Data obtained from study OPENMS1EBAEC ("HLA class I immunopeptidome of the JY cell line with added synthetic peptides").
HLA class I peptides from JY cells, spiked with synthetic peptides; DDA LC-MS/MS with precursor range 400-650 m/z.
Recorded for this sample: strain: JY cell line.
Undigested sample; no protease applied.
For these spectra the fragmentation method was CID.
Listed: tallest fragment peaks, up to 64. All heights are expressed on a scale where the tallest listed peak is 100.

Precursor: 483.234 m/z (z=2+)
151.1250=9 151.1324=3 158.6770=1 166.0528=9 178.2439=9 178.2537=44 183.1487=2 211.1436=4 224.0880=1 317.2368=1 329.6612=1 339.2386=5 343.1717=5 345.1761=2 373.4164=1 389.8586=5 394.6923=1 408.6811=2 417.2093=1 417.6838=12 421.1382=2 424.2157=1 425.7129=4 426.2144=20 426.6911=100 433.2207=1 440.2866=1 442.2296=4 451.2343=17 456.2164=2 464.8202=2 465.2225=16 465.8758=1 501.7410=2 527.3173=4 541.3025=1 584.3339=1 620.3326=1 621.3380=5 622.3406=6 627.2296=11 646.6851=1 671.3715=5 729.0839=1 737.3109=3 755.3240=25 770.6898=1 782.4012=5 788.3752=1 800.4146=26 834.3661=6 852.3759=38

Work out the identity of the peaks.
166.0528: y1 +M(ox); 627.2296: y6; 755.3240: y7 +K; 852.3759: y8 +P; 426.6911: y8 2+; 211.1436: b2 +IP; 339.2386: b3 +K; 440.2866: b4 +T; 527.3173: b5 +S; 584.3339: b6 +G; 671.3715: b7 +S; 800.4146: b8 +E; 421.1382: y4-H2O; 737.3109: y7-H2O; 788.3752: y8-CH4SO; 834.3661: y8-H2O; 394.6923: y8-CH4SO 2+; 417.6838: y8-H2O 2+; 782.4012: b8-H2O; 183.1487: a2; 451.2343: prec-CH4SO 2+

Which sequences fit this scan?
1. IPKTSGSEM(ox)	0.99

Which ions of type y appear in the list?
y1, y6, y7 and y8.

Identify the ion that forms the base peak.
m/z 426.6911 is labelled y8 2+, which refers to the last 8 residues (PKTSGSEM), charge 2+.

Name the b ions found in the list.
b2, b3, b4, b5, b6, b7 and b8.